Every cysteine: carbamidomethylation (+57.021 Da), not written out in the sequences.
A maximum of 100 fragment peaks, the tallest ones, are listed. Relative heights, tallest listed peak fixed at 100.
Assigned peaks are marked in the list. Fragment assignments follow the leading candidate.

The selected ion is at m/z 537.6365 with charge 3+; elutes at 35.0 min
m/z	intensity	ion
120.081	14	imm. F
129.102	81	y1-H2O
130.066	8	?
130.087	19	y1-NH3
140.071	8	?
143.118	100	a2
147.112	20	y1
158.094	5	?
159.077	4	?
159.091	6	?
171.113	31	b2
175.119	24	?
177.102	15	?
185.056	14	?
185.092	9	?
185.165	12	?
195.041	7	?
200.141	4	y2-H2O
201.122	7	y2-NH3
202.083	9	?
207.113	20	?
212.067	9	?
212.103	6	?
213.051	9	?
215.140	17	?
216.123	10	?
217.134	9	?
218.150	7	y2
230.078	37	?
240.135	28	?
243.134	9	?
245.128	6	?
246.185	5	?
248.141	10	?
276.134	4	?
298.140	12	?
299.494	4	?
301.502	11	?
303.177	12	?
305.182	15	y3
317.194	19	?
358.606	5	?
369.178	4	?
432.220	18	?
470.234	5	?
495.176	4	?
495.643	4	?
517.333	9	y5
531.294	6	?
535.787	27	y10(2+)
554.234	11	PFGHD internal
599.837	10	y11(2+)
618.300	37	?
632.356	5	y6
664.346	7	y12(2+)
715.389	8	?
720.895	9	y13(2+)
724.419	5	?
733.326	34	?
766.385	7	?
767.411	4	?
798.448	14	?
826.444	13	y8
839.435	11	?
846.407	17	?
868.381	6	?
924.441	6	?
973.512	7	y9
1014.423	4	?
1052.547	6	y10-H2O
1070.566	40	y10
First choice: AVIEKPFGHDLVSAK - very high
Formula: C74H119N19O21
Calculated mass: 1609.8828 Da
Intensity explained: 44%
Bond coverage: 11 of 14
Likely co-fragmented peptide: DNLDWDAAR, 2+, precursor 538.25. Ions: y1 175.12, b2 230.08, y3 317.19, y4 432.22, y5 618.30, y6 733.33, y7 846.41

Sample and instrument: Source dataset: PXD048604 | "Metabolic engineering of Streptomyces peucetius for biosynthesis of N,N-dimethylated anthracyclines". Species: Streptomyces peucetius subsp. caesius. Digest: trypsin. Instrument and fragmentation method: Q Exactive HF, HCD.